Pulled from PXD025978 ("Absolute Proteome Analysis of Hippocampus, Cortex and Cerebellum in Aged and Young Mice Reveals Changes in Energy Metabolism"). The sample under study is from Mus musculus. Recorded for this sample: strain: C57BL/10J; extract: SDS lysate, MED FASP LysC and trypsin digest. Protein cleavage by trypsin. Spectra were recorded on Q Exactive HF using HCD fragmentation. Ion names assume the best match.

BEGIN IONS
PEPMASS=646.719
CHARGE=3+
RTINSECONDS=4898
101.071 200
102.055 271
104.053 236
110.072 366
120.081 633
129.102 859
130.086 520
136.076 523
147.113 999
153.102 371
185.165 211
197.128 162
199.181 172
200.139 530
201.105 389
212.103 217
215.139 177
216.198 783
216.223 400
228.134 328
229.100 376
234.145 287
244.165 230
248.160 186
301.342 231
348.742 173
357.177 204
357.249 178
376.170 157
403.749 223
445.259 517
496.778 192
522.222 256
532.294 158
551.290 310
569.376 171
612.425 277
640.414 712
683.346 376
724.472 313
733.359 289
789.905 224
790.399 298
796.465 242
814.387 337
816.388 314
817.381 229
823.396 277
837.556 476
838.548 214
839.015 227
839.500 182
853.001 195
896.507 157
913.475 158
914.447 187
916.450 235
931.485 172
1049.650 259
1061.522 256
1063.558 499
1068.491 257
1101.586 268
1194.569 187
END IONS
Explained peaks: {"102.055": "imm. E", "129.102": "y1-H2O", "130.086": "y1-NH3", "147.113": "y1", "185.165": "a2", "234.145": "y2", "445.259": "y8++", "551.290": "y10++", "724.472": "b6", "796.465": "b14++", "837.556": "b7", "853.001": "b15++", "896.507": "b16++", "1049.650": "b9", "1101.586": "y10"}
Rank 1: IVIRELLPN(deam)GLRESISK
Assignment confidence: 0.75
Not ruled out: something unlisted (0.25)